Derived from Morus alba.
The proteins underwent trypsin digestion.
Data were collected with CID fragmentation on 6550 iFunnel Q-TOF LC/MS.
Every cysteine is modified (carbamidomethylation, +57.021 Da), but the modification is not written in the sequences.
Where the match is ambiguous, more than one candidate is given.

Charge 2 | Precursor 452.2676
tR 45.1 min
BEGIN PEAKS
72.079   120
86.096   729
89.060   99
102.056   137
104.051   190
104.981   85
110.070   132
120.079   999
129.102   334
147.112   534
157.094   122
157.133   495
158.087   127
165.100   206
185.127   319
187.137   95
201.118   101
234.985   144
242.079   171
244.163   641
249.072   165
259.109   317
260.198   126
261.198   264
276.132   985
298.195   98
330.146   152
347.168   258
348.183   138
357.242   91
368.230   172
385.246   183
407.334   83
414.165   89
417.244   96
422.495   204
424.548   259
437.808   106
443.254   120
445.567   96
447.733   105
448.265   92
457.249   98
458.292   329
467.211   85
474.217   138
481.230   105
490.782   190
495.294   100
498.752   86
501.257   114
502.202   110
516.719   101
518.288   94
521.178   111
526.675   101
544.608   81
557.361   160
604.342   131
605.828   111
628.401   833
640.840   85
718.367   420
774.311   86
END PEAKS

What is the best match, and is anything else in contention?
  FQAVTLPK (prob. 0.98)

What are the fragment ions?
72.079,immonium V
86.096,immonium L/I
120.079,immonium F
129.102,y1-H2O
147.112,y1
244.163,y2
259.109,b2-NH3
276.132,b2
330.146,b3-NH3
347.168,b3
357.242,y3
443.254,precursor-H2O²⁺
458.292,y4
557.361,y5
628.401,y6

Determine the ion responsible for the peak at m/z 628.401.
m/z 628.401 represents y6, namely the last 6 residues (AVTLPK), charge 1+.